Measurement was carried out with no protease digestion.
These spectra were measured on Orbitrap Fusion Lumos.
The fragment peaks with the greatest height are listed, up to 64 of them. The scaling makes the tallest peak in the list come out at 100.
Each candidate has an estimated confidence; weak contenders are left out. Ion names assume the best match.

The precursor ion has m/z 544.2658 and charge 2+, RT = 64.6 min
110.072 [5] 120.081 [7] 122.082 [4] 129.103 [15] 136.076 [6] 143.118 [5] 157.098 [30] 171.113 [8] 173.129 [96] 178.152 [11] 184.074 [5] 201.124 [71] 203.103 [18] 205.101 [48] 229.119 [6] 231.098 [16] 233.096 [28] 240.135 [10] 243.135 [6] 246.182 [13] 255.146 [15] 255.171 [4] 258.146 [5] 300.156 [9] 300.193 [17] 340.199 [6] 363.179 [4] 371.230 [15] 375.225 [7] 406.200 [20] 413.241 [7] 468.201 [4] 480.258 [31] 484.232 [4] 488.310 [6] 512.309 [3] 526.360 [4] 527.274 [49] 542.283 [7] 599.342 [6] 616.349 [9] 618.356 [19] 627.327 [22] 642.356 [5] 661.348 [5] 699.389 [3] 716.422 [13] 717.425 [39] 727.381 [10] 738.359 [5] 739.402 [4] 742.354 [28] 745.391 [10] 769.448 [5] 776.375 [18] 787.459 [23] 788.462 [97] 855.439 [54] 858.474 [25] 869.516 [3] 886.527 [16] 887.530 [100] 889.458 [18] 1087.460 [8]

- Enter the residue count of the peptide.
  Peptide length = 9 residues.

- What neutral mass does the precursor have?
  Result 1086.517 Da; calc: (m/z − 1.00728) × 2.

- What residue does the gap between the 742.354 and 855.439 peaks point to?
  With a residue mass of 113.084, leucine or isoleucine (L/I) matches the gap of 113.085.

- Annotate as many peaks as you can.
  255.146 (y2) | 480.258 (y4) | 627.327 (y5) | 742.354 (y6) | 855.439 (y7) | 233.096 (b2) | 205.101 (a2) | 363.179 (int PQH) | 110.072 (imm(H)) | 120.081 (imm(F))

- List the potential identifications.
  TMLDFPQHV
How sure: 99%
Alternative assignments: nothing close
Probable second peptide in the scan: SLVAVELEKV/2 at m/z 543.82, with 201.124 (b2) | 246.182 (y2) | 300.193 (b3) | 371.230 (b4) | 375.225 (y3) | 488.310 (y4) | 599.342 (b6) | 716.422 (y6) | 787.459 (y7) | 886.527 (y8)